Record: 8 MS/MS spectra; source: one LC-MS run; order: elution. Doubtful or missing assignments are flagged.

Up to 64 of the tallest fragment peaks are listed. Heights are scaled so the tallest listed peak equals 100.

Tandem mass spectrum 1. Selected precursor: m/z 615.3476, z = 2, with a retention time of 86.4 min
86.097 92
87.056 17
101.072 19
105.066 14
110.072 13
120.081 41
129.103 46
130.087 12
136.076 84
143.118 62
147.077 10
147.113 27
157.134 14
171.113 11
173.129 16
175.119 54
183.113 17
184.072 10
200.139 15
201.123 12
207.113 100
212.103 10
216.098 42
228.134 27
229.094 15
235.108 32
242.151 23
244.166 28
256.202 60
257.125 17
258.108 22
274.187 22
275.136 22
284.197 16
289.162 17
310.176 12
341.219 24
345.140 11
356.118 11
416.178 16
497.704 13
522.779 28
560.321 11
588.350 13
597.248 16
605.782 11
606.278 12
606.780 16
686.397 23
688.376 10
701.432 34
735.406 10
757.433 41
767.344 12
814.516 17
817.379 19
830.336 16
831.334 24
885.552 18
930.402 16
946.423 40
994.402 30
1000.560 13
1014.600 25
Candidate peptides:
- SQEAILEK[Carbamidomethyl]VR [60%]
- SQEAILE[Carbamidomethyl]KVR [15%]
- another sequence or form [25%]
Too few site-determining ions to place the modification firmly.
Fragment annotation (first sequence): 86.097 -> Imm-L/I | 101.072 -> Imm-Q | 175.119 -> y1 | 216.098 -> b2 | 274.187 -> y2 | 345.140 -> b3 | 416.178 -> b4 | 588.350 -> y4 | 701.432 -> y5 | 814.516 -> y6 | 885.552 -> y7 | 1014.600 -> y8

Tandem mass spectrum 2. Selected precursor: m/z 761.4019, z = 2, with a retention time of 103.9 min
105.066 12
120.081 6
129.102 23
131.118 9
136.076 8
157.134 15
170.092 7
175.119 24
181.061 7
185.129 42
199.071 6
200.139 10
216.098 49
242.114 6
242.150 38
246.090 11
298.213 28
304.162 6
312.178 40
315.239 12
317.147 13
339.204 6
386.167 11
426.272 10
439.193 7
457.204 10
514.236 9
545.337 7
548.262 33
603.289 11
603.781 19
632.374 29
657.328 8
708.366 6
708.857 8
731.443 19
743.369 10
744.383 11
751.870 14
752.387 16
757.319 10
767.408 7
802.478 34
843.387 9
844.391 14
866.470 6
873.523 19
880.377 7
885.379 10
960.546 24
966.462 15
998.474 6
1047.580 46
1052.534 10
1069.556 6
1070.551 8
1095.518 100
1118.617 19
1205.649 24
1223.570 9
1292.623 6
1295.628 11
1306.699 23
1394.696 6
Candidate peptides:
- ALLQPLQQDSDHR with an M+1 precursor [99%]
Fragment annotation: 157.134 -> a2 | 175.119 -> y1 | 185.129 -> b2 | 298.213 -> b3 | 312.178 -> y2 | 339.204 -> int LQP | 426.272 -> b4 | 514.236 -> y4 | 548.262 -> y9^2+ | 603.289 -> y10-H2O^2+ | 603.781 -> y10-NH3^2+ | 752.387 -> parent-NH3^2+ | 757.319 -> y6 | 885.379 -> y7 | 998.474 -> y8 | 1095.518 -> y9 | 1223.570 -> y10

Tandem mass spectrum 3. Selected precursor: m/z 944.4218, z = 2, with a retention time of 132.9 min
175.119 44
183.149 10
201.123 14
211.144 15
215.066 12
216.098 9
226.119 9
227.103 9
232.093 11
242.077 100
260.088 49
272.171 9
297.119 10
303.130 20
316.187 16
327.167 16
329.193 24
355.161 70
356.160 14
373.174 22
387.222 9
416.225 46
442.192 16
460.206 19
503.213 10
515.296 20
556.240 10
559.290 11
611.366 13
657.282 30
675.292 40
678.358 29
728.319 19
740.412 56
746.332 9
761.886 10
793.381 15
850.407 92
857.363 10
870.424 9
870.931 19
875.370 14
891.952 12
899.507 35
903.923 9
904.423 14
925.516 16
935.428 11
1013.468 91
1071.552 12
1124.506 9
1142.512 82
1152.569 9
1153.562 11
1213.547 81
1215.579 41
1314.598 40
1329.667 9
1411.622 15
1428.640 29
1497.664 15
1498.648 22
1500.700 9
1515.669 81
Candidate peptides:
- [Carbamidomethyl]-DSISNTAEYGDYVSGPR [70%]
- another sequence or form [30%]
Fragment annotation: 175.119 -> y1 | 201.123 -> int SI | 216.098 -> int NT | 232.093 -> a2 | 242.077 -> b2-H2O | 260.088 -> b2 | 272.171 -> y2 | 303.130 -> int SNT | 329.193 -> y3 | 355.161 -> b3-H2O | 373.174 -> b3 | 416.225 -> y4 | 442.192 -> b4-H2O | 460.206 -> b4 | 515.296 -> y5 | 556.240 -> b5-H2O | 657.282 -> b6-H2O | 675.292 -> b6 | 678.358 -> y6 | 728.319 -> b7-H2O | 746.332 -> b7 | 793.381 -> y7 | 850.407 -> y8 | 857.363 -> b8-H2O | 875.370 -> b8 | 1013.468 -> y9 | 1124.506 -> y10-H2O | 1142.512 -> y10 | 1213.547 -> y11 | 1314.598 -> y12 | 1411.622 -> y13-NH3 | 1428.640 -> y13 | 1497.664 -> y14-H2O | 1498.648 -> y14-NH3 | 1515.669 -> y14

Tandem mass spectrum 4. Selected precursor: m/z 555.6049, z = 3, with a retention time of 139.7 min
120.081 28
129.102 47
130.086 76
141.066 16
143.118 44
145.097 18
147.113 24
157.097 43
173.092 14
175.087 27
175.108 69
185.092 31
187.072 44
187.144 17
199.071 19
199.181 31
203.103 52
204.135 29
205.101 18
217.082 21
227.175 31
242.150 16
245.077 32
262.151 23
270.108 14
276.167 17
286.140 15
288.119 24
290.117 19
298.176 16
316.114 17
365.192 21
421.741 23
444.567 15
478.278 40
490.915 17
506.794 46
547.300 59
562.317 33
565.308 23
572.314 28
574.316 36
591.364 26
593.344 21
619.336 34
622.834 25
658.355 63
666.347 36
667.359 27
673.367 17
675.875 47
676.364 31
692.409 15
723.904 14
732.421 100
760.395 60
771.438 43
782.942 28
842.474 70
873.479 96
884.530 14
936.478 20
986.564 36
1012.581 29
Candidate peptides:
- EDAW[Oxidation]ETLKTELEGK [40%]
- another sequence or form [60%]
Fragment annotation: 129.102 -> y1-H2O | 130.086 -> y1-NH3 | 147.113 -> y1 | 204.135 -> y2 | 217.082 -> a2 | 245.077 -> b2 | 288.119 -> a3 | 316.114 -> b3 | 565.308 -> y10-H2O^2+ | 574.316 -> y10^2+ | 666.347 -> y11-H2O^2+

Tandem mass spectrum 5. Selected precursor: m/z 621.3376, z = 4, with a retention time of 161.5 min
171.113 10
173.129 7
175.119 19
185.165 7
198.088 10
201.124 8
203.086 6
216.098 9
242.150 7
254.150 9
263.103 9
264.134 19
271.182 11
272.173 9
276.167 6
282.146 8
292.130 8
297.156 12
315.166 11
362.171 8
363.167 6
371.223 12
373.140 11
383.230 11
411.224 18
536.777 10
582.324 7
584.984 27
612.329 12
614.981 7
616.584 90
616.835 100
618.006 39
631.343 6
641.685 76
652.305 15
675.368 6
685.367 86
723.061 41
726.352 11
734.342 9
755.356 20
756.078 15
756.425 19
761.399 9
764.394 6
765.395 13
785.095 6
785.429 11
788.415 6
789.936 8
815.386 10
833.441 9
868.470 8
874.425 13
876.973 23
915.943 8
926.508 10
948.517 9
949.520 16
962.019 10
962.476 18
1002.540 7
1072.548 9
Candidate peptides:
- QSVIMAVSSGLGRPEVEAELPRR with an M+1 precursor [99%]
Fragment annotation: 171.113 -> int AV | 175.119 -> y1 | 198.088 -> b2-H2O | 203.086 -> int MA | 216.098 -> b2 | 271.182 -> y4^2+ | 297.156 -> b3-H2O | 315.166 -> b3 | 371.223 -> y6^2+ | 411.224 -> b4-NH3 | 584.984 -> y16^3+ | 616.584 -> parent-H2O^4+ | 616.835 -> parent-NH3^4+ | 618.006 -> y17^3+ | 641.685 -> y18^3+ | 685.367 -> y19^3+ | 723.061 -> y20^3+ | 756.078 -> y21^3+ | 785.095 -> y22^3+ | 785.429 -> y22^3+ isotope | 789.936 -> y14^2+ | 876.973 -> y16^2+ | 926.508 -> y17^2+ | 962.019 -> y18^2+ | 962.476 -> b19-NH3^2+

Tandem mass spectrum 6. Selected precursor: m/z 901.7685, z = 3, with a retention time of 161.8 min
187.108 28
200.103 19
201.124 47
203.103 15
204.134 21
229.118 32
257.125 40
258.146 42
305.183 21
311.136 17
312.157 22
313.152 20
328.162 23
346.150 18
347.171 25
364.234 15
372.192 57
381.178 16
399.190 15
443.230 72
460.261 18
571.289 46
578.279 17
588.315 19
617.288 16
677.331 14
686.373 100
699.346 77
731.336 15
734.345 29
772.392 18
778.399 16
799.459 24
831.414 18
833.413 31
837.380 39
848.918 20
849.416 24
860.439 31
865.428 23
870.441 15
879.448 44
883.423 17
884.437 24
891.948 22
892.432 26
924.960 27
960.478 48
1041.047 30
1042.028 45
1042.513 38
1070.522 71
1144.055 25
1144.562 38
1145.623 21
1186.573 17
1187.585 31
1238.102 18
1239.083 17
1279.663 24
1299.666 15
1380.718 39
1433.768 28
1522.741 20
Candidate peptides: no confident match

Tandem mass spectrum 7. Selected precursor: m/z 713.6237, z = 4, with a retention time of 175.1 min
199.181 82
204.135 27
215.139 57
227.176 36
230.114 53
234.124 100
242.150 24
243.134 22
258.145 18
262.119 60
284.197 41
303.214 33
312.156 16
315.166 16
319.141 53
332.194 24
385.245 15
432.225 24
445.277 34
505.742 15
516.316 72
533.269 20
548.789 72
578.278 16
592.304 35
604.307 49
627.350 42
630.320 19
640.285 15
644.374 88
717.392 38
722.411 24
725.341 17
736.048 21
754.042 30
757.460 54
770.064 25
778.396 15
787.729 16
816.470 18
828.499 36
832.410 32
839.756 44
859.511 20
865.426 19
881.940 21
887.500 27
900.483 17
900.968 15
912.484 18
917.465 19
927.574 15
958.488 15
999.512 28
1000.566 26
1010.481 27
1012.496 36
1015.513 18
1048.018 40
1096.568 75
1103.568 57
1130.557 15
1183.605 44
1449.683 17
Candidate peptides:
- NFGLLTPIEQHH[Oxidation]AETYGVALQALQGK [15%]
- NFGLLTPIEQH[Oxidation]HAETYGVALQALQGK [15%]
- NFGLLTP[Oxidation]IEQHHAETYGVALQALQGK [5%]
- another sequence or form [65%]
Too few site-determining ions to place the modification firmly.
Fragment annotation (first sequence): 199.181 -> int LL-CO | 204.135 -> y2 | 215.139 -> int LT | 227.176 -> int LL | 234.124 -> a2 | 242.150 -> int LQ | 243.134 -> int IE | 262.119 -> b2 | 284.197 -> int GLL | 315.166 -> y3-NH3 | 319.141 -> b3 | 332.194 -> y3 | 385.245 -> int GLLT | 432.225 -> b4 | 445.277 -> y4 | 516.316 -> y5 | 627.350 -> y6-NH3 | 644.374 -> y6 | 736.048 -> y20^3+ | 757.460 -> y7 | 828.499 -> y8 | 1012.496 -> b18^2+ | 1048.018 -> b19^2+ | 1096.568 -> b10-NH3 | 1103.568 -> y20^2+

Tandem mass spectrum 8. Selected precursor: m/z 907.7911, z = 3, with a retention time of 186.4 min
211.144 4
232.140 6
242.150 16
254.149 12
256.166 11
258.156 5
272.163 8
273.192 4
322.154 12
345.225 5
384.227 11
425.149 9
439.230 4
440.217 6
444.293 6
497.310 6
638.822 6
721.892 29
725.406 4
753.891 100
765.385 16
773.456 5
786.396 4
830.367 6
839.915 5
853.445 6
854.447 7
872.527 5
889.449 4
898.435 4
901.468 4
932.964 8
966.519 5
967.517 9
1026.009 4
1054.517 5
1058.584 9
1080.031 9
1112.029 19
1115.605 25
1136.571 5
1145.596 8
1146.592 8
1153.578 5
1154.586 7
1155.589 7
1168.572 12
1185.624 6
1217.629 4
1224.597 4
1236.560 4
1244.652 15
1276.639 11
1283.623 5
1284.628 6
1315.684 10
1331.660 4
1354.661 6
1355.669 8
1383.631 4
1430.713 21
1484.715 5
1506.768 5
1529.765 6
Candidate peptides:
- AALQLN[Deamidated]GWSVGDPRPPLSPLPDDM[Oxidation]R with an M+2 precursor [90%]
Fragment annotation: 256.166 -> b3 | 258.156 -> y2-CH4SO | 322.154 -> y2 | 384.227 -> b4 | 497.310 -> b5 | 721.892 -> y13-CH4SO^2+ | 753.891 -> y13^2+ | 839.915 -> y15^2+ | 889.449 -> y16^2+ | 932.964 -> y17^2+ | 1026.009 -> y18^2+ | 1054.517 -> y19^2+ | 1080.031 -> y20-CH4SO^2+ | 1112.029 -> y20^2+ | 1136.571 -> y21-CH4SO^2+ | 1168.572 -> y21^2+ | 1506.768 -> y13

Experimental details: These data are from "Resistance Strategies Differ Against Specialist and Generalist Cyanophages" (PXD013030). Sample details: organism: Synechococcus; treatment: cyanophage infection. Protein digestion was performed with trypsin. Fragmentation by HCD; spectra measured on Q Exactive.